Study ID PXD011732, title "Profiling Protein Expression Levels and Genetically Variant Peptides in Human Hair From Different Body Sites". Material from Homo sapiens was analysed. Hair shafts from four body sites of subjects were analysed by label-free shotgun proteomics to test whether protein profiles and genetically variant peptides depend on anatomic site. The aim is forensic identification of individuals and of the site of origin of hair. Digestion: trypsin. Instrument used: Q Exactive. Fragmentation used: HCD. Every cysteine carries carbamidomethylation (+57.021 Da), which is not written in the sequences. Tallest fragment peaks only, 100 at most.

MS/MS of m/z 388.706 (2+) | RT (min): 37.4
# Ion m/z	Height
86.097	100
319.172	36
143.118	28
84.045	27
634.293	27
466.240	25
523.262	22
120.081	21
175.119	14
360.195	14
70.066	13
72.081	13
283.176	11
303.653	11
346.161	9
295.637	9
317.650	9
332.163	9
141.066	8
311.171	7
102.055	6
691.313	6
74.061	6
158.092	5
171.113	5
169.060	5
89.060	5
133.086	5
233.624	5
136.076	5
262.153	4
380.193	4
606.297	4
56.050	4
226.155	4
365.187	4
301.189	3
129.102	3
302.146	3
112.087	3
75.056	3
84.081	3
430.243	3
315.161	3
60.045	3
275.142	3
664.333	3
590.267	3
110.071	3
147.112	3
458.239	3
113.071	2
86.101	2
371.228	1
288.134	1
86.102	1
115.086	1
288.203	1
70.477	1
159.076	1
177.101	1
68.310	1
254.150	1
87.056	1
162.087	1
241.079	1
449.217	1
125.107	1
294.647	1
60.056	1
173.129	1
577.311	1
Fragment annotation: 175.12 y1 +R, 288.20 y2 +I, 84.05 b1 +[+26.0157]-G, 141.07 b2 +G, 288.13 b3 +F, 158.09 y1-NH3, 56.05 a1, 113.07 a2, 380.19 precursor-NH3^2+, 60.05 Imm-S, 86.10 Imm-L/I, 112.09 Imm-R-NH3, 120.08 Imm-F
Top hit: [+26.0157]-GGFGSGIR (confidence 25%)